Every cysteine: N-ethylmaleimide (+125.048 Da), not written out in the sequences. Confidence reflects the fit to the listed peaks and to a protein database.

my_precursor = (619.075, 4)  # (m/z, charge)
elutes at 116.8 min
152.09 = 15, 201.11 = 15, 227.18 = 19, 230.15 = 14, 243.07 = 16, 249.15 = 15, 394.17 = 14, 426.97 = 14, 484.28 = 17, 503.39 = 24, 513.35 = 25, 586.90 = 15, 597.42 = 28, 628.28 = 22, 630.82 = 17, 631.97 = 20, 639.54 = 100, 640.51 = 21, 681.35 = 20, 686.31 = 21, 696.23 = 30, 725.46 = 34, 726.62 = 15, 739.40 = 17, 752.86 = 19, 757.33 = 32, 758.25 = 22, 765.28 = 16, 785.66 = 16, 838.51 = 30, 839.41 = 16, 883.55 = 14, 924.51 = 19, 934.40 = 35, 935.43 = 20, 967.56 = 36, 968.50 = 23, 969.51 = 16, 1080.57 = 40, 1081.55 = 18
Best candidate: [Acetyl]-HLTYAEFTQFLLEIQLEHAK
Assignment confidence: 75%
Competing matches: none found
Neutral mass: 2472.271 Da
Assigned peaks:
y4	484.28
y6	725.46
y7	838.51
y8	967.56
y9	1080.57
y13 2+	785.66
b3	394.17
b5	628.28
b6	757.33
b8 2+	503.39
b18 3+	752.86
y2-NH3	201.11
b6-H2O	739.40
b10-H2O 2+	631.97
a1	152.09
y5 or y10 2+	597.42
y6 13C	726.62
y7 13C	839.41
y8 13C	968.50
y9 13C	1081.55

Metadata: Species in the dataset: Homo sapiens and Mus musculus. The sample: extract: in-gel tryptic digest. Digested with trypsin. Instrument: Orbitrap Fusion Lumos; fragmentation: HCD. The fragment scans are low resolution (about ±0.5 m/z).